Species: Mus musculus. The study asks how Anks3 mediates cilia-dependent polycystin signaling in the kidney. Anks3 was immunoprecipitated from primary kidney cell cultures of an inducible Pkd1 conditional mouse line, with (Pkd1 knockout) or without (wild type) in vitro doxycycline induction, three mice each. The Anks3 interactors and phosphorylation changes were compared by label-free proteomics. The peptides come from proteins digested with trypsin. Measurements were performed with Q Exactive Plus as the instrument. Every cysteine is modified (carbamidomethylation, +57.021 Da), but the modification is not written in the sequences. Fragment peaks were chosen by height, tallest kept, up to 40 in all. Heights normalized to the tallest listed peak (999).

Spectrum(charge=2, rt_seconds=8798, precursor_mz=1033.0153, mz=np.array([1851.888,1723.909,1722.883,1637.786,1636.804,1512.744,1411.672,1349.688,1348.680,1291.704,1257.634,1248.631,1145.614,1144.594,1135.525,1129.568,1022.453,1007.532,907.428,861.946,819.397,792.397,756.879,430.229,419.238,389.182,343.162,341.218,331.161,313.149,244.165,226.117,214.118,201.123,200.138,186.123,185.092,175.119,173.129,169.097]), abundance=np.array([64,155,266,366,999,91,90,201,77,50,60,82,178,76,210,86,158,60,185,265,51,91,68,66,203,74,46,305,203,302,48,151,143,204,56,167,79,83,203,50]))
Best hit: unknown